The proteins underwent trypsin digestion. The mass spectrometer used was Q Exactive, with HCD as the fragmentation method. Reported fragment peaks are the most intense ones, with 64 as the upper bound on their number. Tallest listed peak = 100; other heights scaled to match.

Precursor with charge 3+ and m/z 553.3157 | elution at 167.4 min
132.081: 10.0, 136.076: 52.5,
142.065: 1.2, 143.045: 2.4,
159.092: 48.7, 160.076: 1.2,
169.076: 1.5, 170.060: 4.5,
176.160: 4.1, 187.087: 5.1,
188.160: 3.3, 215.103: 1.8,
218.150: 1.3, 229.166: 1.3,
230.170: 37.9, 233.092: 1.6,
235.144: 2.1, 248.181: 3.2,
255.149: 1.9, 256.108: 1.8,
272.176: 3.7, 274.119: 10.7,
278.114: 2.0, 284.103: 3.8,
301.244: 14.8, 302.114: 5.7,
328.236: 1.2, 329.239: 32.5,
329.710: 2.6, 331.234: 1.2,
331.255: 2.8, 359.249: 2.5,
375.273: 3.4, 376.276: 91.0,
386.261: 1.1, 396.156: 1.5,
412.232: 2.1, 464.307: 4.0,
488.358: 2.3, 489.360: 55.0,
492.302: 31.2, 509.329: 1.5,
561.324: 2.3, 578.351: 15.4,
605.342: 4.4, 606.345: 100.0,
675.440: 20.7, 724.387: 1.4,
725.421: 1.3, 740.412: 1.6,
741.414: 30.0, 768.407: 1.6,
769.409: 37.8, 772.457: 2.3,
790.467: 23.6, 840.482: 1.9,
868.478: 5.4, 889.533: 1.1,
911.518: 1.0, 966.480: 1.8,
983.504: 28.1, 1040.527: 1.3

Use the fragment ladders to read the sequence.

Neutral mass 1656.925 Da (precursor m/z 553.3157, 3+).

y ions, from the C-terminus, starting at water plus a proton (19.018):
y1 376.276: +357.258 = K(+229.16)
y2 489.360: +113.084 = L/I
y3 675.440: +186.080 = W
y4 790.467: +115.027 = D
y5 889.533: +99.066 = V
What is left from the last y ion to MH+: 768.40 = a gap that this step does not resolve

b series, reading in from the N-terminus, initial value a proton (1.007):
b1 329.239: +328.232 = V with the terminal +229.16
b2 492.302: +163.063 = Y
b3 606.345: +114.043 = N
b4 769.409: +163.064 = Y
b5 868.478: +99.069 = V
b6 983.504: +115.026 = D
Last b ion to whole peptide (MH+, less water): 656.42 = a gap that this step does not resolve

The peptide in the match is [+229.1629]-VYNYVDWIK[+229.1629], at 1656.928 Da by calculation. The mass differences alone cannot distinguish L from I.

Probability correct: 0.99
Peak annotations:
  136.076 imm. Y
  159.092 imm. W
  215.103 int VD
  230.170 cleaved tag
  274.119 int DW-CO
  278.114 int YN
  301.244 a1
  302.114 int DW
  329.239 b1
  329.710 y3-NH3^2
  359.249 y1-NH3
  376.276 y1
  464.307 a2
  489.360 y2
  492.302 b2
  578.351 a3
  606.345 b3
  675.440 y3
  741.414 a4
  769.409 b4
  772.457 y4-H2O
  790.467 y4
  840.482 a5
  868.478 b5
  889.533 y5
  966.480 b6-NH3
  983.504 b6